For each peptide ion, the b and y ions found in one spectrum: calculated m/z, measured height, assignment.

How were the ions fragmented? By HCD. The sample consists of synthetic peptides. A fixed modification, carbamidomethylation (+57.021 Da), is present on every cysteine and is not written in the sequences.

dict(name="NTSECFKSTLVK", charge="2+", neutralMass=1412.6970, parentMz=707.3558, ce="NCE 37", mzs=np.array([147.113, 216.098, 246.181, 303.130, 359.265, 432.173, 460.313, 491.773, 547.345, 599.810, 650.334, 675.440, 822.508, 982.539, 1055.446, 1111.582, 1168.530, 1198.614]), intensities=np.array([999, 749, 410, 60, 100, 50, 140, 120, 350, 200, 60, 220, 170, 290, 120, 160, 50, 280]), ann=["y1", "b2", "y2", "b3", "y3", "b4", "y4", "y8^2", "y5", "y10^2", "y11^2", "y6", "y7", "y8", "b9", "y9", "b10", "y10"])

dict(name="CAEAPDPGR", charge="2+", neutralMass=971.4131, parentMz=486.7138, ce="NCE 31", mzs=np.array([175.119, 232.075, 271.140, 329.193, 361.118, 432.155, 444.220, 541.273, 612.310, 741.353, 812.390]), intensities=np.array([50, 290, 50, 999, 370, 70, 20, 320, 220, 270, 60]), ann=["y1", "b2", "y5^2", "y3", "b3", "b4", "y4", "y5", "y6", "y7", "y8"])

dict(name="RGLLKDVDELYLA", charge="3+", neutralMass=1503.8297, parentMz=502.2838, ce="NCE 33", mzs=np.array([203.139, 342.214, 391.748, 440.298, 449.261, 513.783, 568.393, 570.325, 651.856, 683.420, 782.488, 897.515, 1026.558, 1139.642, 1302.705]), intensities=np.array([630, 87, 87, 174, 434, 369, 109, 999, 369, 239, 261, 239, 174, 152, 65]), ann=["y2", "b6^2", "b7^2", "b4", "b8^2", "b9^2", "b5", "b10^2", "b11^2", "b6", "b7", "b8", "b9", "b10", "b11"])

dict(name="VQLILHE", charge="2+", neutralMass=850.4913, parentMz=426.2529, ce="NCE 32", mzs=np.array([148.060, 228.134, 256.147, 285.119, 398.203, 511.287, 624.372, 752.430]), intensities=np.array([20, 330, 60, 999, 430, 210, 330, 80]), ann=["y1", "b2", "y4^2", "y2", "y3", "y4", "y5", "y6"])

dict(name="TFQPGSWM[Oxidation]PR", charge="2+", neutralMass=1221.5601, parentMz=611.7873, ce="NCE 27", mzs=np.array([249.123, 272.172, 377.182, 419.207, 423.700, 487.729, 605.286, 692.318, 749.340, 846.393, 974.451]), intensities=np.array([190, 70, 130, 60, 130, 40, 60, 20, 60, 999, 80]), ann=["b2", "y2", "b3", "y3", "y7^2", "y8^2", "y4", "y5", "y6", "y7", "y8"])

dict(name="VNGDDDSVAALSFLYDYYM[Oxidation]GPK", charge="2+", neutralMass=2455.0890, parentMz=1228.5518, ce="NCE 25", mzs=np.array([301.187, 611.286, 703.253, 774.349, 802.321, 873.358, 889.376, 944.396, 1052.439, 1057.480, 1165.523, 1312.592, 1399.624, 1512.708, 1583.745, 1654.782]), intensities=np.array([60, 50, 70, 80, 50, 70, 150, 90, 370, 200, 310, 360, 999, 559, 380, 500]), ann=["y3", "y5", "b7", "y6", "b8", "b9", "y7", "b10", "y8", "b11", "y9", "y10", "y11", "y12", "y13", "y14"])

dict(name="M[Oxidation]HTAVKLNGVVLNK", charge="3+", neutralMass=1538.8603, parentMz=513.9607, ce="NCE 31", mzs=np.array([147.113, 261.156, 285.102, 374.240, 386.149, 399.221, 456.242, 457.186, 473.308, 492.814, 534.287, 556.255, 577.866, 583.821, 628.390, 629.398, 640.363, 684.350, 696.920, 743.441, 797.434, 856.525, 984.620]), intensities=np.array([999, 529, 999, 353, 235, 235, 59, 235, 470, 294, 176, 646, 118, 353, 940, 529, 235, 235, 176, 588, 235, 294, 59]), ann=["y1", "y2", "b2", "y3", "b3", "b7^2", "b8^2", "b4", "y4", "y9^2", "b10^2", "b5", "y11^2", "b11^2", "y12^2", "y6", "b12^2", "b6", "y13^2", "y7", "b7", "y8", "y9"])

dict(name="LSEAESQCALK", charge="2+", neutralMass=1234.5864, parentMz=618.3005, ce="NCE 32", mzs=np.array([147.113, 201.123, 260.197, 330.166, 331.234, 491.265, 619.323, 706.355, 835.398, 906.435, 1035.478, 1122.510]), intensities=np.array([290, 440, 180, 50, 60, 270, 170, 719, 569, 999, 669, 629]), ann=["y1", "b2", "y2", "b3", "y3", "y4", "y5", "y6", "y7", "y8", "y9", "y10"])

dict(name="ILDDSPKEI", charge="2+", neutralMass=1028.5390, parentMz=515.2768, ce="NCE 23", mzs=np.array([132.102, 227.175, 261.145, 342.202, 449.729, 457.229, 458.735, 486.292, 544.261, 573.324, 688.351, 769.409, 803.378, 898.452, 916.462]), intensities=np.array([40, 390, 10, 70, 40, 30, 30, 90, 30, 60, 100, 20, 999, 90, 260]), ann=["y1", "b2", "y2", "b3", "b8^2", "b4", "y8^2", "y4", "b5", "y5", "y6", "b7", "y7", "b8", "y8"])